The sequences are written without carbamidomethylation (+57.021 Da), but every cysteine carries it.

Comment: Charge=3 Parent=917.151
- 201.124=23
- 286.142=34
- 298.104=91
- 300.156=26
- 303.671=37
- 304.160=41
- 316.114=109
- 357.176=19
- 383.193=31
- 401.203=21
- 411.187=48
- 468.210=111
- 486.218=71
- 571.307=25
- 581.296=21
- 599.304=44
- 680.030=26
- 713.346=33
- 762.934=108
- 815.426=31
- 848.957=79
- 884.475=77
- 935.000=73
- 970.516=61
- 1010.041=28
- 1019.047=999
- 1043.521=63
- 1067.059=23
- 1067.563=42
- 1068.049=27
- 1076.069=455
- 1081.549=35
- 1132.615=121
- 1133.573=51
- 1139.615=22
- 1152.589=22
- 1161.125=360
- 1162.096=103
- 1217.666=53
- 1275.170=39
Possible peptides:
  EADLGLNPATAGDLIRVPMPALTEER 99%
Modifications: none | Matched intensity: 89% | Backbone bonds with an ion: 14 of 25 | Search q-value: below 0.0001 | Neutral mass: 2748.431 Da
Interpreted peaks:
286.142  internal-DLG
298.104  b3-H2O
300.156  internal-ADL
304.160  y2
316.114  b3
357.176  internal-ADLG
411.187  b4-H2O
468.210  b5-H2O
486.218  b5
571.307  a6
581.296  b6-H2O
599.304  b6
713.346  b7
762.934  y13²⁺
815.426  y7
848.957  y15²⁺
884.475  y16²⁺
935.000  y17²⁺
970.516  y18²⁺
1010.041  y19-H2O²⁺
1019.047  y19²⁺
1043.521  y9
1067.059  y20-H2O²⁺
1067.563  y20-NH3²⁺
1076.069  y20²⁺
1132.615  y21²⁺
1161.125  y22²⁺
1217.666  y23²⁺
1275.170  y24²⁺

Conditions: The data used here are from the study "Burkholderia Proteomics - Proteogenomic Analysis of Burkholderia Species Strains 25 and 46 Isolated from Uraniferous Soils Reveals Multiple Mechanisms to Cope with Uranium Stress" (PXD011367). Sample source (organism): Burkholderia sp. H5.7(2011). The sample: strain: SRS-46; genome: SAMN08567954; material: cells; treatment: untreated (no uranium); dose: 0 µM uranium; time: 1 day; medium: 4 M medium with 0.04% yeast extract. Proteins were proteolysed with trypsin. Spectrometer: Q Exactive.